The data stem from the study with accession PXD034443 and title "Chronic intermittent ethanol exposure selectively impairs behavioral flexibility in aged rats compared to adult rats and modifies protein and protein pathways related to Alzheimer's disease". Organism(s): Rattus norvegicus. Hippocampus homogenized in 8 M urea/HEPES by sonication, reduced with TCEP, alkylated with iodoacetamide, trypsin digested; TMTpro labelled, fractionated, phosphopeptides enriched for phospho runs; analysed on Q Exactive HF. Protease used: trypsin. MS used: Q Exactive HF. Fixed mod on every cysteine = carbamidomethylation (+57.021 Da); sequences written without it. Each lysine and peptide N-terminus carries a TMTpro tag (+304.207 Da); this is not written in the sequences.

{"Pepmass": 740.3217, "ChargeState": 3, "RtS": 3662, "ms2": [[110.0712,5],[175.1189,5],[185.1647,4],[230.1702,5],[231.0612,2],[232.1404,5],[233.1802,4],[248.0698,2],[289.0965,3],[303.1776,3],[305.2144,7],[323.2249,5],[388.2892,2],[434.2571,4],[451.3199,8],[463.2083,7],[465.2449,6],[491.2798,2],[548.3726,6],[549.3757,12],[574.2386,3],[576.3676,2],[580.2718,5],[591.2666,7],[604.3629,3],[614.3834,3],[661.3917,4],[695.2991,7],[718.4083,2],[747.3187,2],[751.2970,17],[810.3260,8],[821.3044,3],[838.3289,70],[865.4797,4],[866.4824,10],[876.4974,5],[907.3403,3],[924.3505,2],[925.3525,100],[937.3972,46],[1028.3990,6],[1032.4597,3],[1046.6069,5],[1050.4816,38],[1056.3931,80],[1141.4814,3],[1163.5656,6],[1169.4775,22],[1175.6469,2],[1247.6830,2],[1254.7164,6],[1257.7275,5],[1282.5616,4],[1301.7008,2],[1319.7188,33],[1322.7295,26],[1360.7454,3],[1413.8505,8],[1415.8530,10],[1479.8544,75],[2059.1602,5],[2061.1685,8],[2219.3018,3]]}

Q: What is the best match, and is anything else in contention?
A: CDDDDMILVSCQCAGR
Estimated probability: 0.99

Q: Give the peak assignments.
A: {"175.1189": "y1+", "231.0612": "int DD", "232.1404": "y2+", "248.0698": "int SC", "289.0965": "int CQ", "303.1776": "y3+", "305.2144": "intact tag", "463.2083": "y4+", "465.2449": "b1+", "574.2386": "y5-NH3+", "580.2718": "b2+", "591.2666": "y5+", "695.2991": "b3+", "751.2970": "y6+", "810.3260": "b4+", "821.3044": "y7-NH3+", "838.3289": "y7+", "907.3403": "b5-H2O+", "925.3525": "b5+", "937.3972": "y8+", "1028.3990": "a6+", "1050.4816": "y9+", "1056.3931": "b6+", "1141.4814": "a7+", "1163.5656": "y10+", "1169.4775": "b7+", "1282.5616": "b8+"}

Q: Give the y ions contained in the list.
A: y1, y2, y3, y4, y5, y6, y7, y8, y9 and y10.